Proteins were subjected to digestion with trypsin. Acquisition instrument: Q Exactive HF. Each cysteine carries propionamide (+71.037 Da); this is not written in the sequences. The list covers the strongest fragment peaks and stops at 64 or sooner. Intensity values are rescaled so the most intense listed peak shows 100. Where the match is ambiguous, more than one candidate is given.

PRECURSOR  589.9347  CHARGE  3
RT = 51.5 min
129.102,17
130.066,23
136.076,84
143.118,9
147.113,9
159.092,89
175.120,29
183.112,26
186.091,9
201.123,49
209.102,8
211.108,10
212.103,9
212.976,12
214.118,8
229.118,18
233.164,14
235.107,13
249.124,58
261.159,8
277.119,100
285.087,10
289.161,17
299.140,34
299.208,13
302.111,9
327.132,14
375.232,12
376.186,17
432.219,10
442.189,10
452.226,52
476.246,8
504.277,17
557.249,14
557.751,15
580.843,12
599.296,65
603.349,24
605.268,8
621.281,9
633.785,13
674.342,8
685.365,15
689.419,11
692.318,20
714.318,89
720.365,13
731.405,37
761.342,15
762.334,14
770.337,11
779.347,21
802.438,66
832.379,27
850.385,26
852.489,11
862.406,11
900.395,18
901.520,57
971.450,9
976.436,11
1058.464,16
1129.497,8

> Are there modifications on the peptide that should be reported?
No, none.

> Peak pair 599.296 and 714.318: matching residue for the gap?
Here the gap is 115.022, a match for aspartate (D) with its residue mass of 115.027.

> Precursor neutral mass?
With 1.00728 as the proton mass, (m/z − 1.00728) × 3 = 1766.782 Da.

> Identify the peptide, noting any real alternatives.
1. EVVCHASAWDFYNR (almost certain)

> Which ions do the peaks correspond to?
136.076 [imm. Y], 159.092 [imm. W], 175.120 [y1], 201.123 [a2], 209.102 [HA internal], 211.108 [b2-H2O], 229.118 [b2], 289.161 [y2], 302.111 [WD internal], 442.189 [y6-NH3(2+)], 452.226 [y3], 599.296 [y4], 621.281 [b5-H2O], 633.785 [y10(2+)], 692.318 [b6-H2O], 714.318 [y5], 761.342 [y12-H2O(2+)], 770.337 [y12(2+)], 779.347 [b7-H2O], 850.385 [b8-H2O], 900.395 [y6], 971.450 [y7], 1058.464 [y8], 1129.497 [y9]

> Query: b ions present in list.
b2.

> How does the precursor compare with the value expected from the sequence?
The calculated m/z comes out at 589.9351, for an error of -0.7 ppm.

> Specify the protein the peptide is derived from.
Angiotensin-converting enzyme (ACE, P12820), residues 356 to 369.

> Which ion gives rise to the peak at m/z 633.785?
Ion: y10(2+). m/z: 633.785. Corresponds to the last 10 residues (HASAWDFYNR), charge 2+.